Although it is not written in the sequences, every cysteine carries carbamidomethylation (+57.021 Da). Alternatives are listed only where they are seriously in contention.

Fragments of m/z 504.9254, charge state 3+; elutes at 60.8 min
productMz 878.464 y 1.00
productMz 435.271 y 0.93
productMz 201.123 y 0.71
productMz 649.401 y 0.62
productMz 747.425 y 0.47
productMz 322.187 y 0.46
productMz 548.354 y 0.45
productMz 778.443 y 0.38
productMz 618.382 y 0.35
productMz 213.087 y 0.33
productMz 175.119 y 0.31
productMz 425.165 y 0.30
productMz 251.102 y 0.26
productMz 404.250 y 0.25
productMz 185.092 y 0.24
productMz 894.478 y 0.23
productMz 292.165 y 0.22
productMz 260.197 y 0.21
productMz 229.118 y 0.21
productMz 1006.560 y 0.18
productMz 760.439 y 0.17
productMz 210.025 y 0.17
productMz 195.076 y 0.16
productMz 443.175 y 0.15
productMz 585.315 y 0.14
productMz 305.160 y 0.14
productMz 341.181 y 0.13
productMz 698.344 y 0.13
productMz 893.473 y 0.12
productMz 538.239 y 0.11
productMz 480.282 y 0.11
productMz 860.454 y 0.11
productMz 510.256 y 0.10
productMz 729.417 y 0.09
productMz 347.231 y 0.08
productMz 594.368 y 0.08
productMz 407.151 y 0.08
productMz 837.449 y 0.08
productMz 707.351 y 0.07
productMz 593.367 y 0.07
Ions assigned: 201.123 -> a2; 229.118 -> b2; 260.197 -> y2; 347.231 -> y3; 404.250 -> y4; 585.315 -> y10(2+); 618.382 -> y6; 698.344 -> y12-H2O(2+); 707.351 -> y12(2+); 729.417 -> y7-H2O; 747.425 -> y7; 860.454 -> y8-H2O; 878.464 -> y8; 1006.560 -> y9
Best hit: VEDYKMELTGSLK - 0.99
Modifications: none
Formula: C66H109N15O23S
Theoretical neutral mass: 1511.7541 Da
Explained intensity: 38%
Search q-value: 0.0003
Source protein: Apolipoprotein B-100 (LOC106571178, A0A1S3M854)
Location: 1797-1809
Protein's organism: Salmo salar
Stretches of unproven order: L8-T9, L12-K13

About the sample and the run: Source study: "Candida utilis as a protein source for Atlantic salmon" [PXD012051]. The sample derives from Salmo salar. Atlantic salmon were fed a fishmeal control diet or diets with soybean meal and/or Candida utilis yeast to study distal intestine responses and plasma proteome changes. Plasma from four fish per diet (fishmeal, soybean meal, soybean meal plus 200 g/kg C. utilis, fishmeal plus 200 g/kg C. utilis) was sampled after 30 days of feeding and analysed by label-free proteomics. Cleaved with trypsin. Mass spectrometer: Q Exactive.